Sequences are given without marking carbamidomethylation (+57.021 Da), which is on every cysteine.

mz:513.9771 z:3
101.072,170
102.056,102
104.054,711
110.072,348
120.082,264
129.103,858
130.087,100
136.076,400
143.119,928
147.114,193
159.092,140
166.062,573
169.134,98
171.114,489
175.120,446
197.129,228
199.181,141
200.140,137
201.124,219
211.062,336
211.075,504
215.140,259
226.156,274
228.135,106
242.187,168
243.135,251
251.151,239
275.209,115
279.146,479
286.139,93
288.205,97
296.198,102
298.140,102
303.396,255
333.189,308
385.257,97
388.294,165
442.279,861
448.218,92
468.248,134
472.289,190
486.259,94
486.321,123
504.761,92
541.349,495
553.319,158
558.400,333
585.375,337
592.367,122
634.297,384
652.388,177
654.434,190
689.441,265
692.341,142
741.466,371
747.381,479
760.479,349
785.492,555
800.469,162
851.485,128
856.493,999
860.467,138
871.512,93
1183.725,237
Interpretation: MPKPVVQAMGILKK, probability 99%
Modifications: none; Precursor mass error: +3.5 ppm; Share of listed intensity explained: 23%; Bonds covered: 9 of 13; From protein: fumarate hydratase (Fum1, Q8SXM1); Position in protein: 72-85; Stretches of unproven order: M1-K3, P4-V5, G10-I11
Peak annotations:
- 101.072: imm Q
- 104.054: imm M
- 129.103: y1-H2O
- 130.087: y1-NH3
- 147.114: y1
- 275.209: y2
- 388.294: y3
- 553.319: b5
- 558.400: y5
- 592.367: y11 2+
- 652.388: b6
- 689.441: y6
- 760.479: y7
- 851.485: b8
- 871.512: y8-NH3
- 1183.725: y11
Likely co-fragmented peptide: LESILSPIR (2+), giving y1 175.120, b2 243.135, y2 288.205, y3 385.257, y4 472.289, y5 585.375, y7 785.492

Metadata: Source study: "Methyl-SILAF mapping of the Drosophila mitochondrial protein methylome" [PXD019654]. Sample organism: Drosophila melanogaster. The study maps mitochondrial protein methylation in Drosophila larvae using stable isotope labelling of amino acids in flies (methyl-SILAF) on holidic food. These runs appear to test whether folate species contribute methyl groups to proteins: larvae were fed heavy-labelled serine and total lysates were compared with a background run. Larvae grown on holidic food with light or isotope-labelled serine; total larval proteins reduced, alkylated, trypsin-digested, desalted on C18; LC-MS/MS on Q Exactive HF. The digest was prepared with trypsin. MS2 fragmentation method: HCD.